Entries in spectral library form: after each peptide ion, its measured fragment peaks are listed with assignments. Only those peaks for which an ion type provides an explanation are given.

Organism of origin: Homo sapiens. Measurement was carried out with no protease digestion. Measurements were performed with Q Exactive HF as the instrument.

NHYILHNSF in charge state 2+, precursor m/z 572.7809
(86.097,15) imm(L/I);
(87.056,10) a1;
(110.072,100) imm(H);
(120.081,9) imm(F);
(136.076,7) imm(Y);
(166.086,5) y1;
(174.088,6) int. NS-CO;
(202.082,9) int. NS;
(223.156,6) int. LH-CO;
(224.114,10) a2;
(235.083,37) b2-NH3;
(251.150,9) int. LH;
(252.109,63) b2;
(253.117,11) y2;
(364.233,4) int. ILH;
(389.705,10) b6++;
(398.146,6) b3-NH3;
(415.172,17) b3;
(438.212,4) b7-NH3++;
(446.724,5) b7++;
(487.188,9) y4-NH3;
(504.219,7) y4;
(511.231,5) b4-NH3;
(527.295,7) int. HYIL;
(528.253,10) b4;
(624.315,5) b5-NH3;
(641.342,14) b5
Probability correct: 0.99

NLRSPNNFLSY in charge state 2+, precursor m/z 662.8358
(120.081,100) imm(F);
(136.076,24) imm(Y);
(173.129,6) int. LS-CO;
(182.081,57) y1;
(200.139,22) a2;
(201.123,18) int. LS;
(228.135,4) b2;
(251.102,8) y2-H2O;
(269.113,57) y2;
(341.684,4) b6++;
(384.234,14) b3;
(390.194,10) b7-NH3++;
(398.707,25) b7++;
(463.728,9) b8-NH3++;
(471.265,7) b4;
(472.238,16) b8++;
(682.365,19) b6;
(768.410,5) a7;
(779.373,10) b7-NH3;
(796.405,61) b7;
(915.480,43) a8;
(926.439,5) b8-NH3;
(943.476,47) b8;
(1028.561,32) a9;
(1056.558,15) b9;
(1097.527,4) y9
Probability correct: 0.99

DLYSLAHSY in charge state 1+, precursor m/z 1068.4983
(86.097,15) imm(L/I);
(110.072,100) imm(H);
(136.076,30) imm(Y);
(181.108,13) int. AH-CO;
(201.123,20) a2;
(209.103,42) int. AH;
(225.098,35) int. HS;
(229.118,28) b2;
(251.102,8) y2-H2O;
(269.113,7) y2;
(296.135,9) int. AHS;
(364.187,5) a3;
(388.162,42) y3-H2O;
(392.182,23) b3;
(406.172,60) y3;
(409.218,10) int. SLAH;
(459.200,12) y4-H2O;
(461.204,43) b4-H2O;
(477.210,18) y4;
(479.212,21) b4;
(574.287,14) b5-H2O;
(592.293,7) b5;
(645.318,6) b6-H2O;
(663.333,9) b6;
(772.400,6) a7;
(800.390,8) b7;
(887.422,7) b8
Probability correct: 0.99

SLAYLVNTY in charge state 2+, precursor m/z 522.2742
(74.061,24) imm(T);
(86.097,45) imm(L/I);
(87.056,10) imm(N);
(136.075,51) imm(Y);
(173.128,100) a2;
(182.081,31) y1;
(201.123,37) b2;
(265.118,10) y2-H2O;
(272.160,18) b3;
(283.129,13) y2;
(348.191,22) int. LAY;
(379.161,14) y3-H2O
Probability correct: 0.95